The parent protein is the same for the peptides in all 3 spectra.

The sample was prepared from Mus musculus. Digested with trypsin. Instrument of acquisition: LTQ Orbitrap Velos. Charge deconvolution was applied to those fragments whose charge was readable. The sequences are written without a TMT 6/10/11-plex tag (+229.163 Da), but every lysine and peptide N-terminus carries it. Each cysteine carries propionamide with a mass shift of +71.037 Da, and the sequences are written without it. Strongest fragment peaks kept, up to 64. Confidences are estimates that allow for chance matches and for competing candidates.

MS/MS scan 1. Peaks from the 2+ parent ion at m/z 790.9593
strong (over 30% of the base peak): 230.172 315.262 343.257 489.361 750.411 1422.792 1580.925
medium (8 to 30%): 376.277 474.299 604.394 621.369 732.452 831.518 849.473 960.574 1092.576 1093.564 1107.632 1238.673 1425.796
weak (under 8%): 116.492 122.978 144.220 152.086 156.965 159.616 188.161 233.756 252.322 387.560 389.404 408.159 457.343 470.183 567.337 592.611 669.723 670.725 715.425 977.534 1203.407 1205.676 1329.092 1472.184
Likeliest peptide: IMFEVQDLK, 99%
Labelled peaks: {"230.172": "cleaved tag", "315.262": "a(1)", "343.257": "b(1)", "376.277": "y(1)", "408.159": "int MFE", "474.299": "b(2)", "489.361": "y(2)", "604.394": "y(3)", "621.369": "b(3)", "715.425": "y(4)-NH3", "732.452": "y(4)", "750.411": "b(4)", "831.518": "y(5)", "849.473": "b(5)", "960.574": "y(6)", "977.534": "b(6)", "1092.576": "b(7)", "1107.632": "y(7)", "1238.673": "y(8)", "1580.925": "precursor"}

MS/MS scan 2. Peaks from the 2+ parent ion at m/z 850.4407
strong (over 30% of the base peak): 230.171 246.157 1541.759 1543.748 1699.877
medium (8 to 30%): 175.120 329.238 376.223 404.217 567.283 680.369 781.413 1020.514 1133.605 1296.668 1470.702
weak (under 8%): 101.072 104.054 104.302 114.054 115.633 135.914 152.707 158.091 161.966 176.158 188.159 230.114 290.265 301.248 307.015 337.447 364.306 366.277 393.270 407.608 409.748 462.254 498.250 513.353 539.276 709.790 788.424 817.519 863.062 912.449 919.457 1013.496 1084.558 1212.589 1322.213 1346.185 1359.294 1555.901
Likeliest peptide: CYLTMTQALEAR, 99%
Labelled peaks: {"101.072": "imm. Q", "104.054": "imm. M", "158.091": "y(1)-NH3", "175.120": "y(1)", "230.171": "cleaved tag", "246.157": "y(2)", "376.223": "a(1)", "404.217": "b(1)", "539.276": "a(2)", "567.283": "b(2)", "680.369": "b(3)", "781.413": "b(4)", "788.424": "y(7)", "912.449": "b(5)", "919.457": "y(8)", "1013.496": "b(6)", "1020.514": "y(9)", "1133.605": "y(10)", "1212.589": "b(8)", "1296.668": "y(11)", "1699.877": "precursor"}

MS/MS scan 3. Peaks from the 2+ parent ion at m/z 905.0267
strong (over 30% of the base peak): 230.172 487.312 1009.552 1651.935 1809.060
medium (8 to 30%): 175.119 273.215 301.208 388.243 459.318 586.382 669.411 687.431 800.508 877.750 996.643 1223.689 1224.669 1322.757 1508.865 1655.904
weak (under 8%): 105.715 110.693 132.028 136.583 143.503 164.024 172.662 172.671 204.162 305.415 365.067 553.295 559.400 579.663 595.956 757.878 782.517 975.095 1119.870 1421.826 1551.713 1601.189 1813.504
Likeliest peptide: ASVVTLPVYLNFTR, 99%
Labelled peaks: {"175.119": "y(1)", "230.172": "cleaved tag", "273.215": "a(1)", "301.208": "b(1)", "388.243": "b(2)", "459.318": "a(3)", "487.312": "b(3)", "586.382": "b(4)", "669.411": "b(5)-H2O", "687.431": "b(5)", "800.508": "b(6)", "996.643": "b(8)", "1009.552": "y(8)", "1223.689": "y(10)", "1322.757": "y(11)", "1421.826": "y(12)", "1508.865": "y(13)", "1809.060": "precursor"}

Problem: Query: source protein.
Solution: Cytoplasmic dynein 1 heavy chain 1 (Dync1h1, Q9JHU4).